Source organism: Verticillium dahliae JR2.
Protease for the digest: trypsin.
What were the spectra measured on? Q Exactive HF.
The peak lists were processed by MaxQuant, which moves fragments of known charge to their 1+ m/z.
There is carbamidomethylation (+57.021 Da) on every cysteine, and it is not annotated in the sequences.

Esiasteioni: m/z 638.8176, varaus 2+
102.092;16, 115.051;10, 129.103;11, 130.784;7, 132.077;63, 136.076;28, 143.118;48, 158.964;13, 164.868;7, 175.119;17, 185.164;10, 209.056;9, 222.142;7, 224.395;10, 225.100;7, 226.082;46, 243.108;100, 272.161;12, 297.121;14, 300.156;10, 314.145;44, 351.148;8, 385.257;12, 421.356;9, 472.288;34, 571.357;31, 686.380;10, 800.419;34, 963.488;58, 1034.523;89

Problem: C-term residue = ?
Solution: Arginine, R.

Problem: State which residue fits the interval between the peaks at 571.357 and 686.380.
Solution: The observed gap, 115.023, agrees with the residue mass of aspartate (D), 115.027.

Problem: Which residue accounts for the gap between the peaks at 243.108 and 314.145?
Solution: Gap 71.037: alanine (A), residue mass 71.037.

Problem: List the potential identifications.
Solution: NQAYNDVSPLR [99%]

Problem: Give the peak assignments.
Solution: b2 243.108, y9 1034.523, y8 963.488, b2-NH3 226.082, b3 314.145, y4 472.288, y7 800.419, y5 571.357, immonium Y 136.076, y1 175.119, b3-NH3 297.121, y3 385.257, y6 686.380, b2-H2O 225.100

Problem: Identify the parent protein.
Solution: Pyruvate decarboxylase (VDGE_00903, A0A444S9I2), residues 505 to 515 (shared; other genes: 1).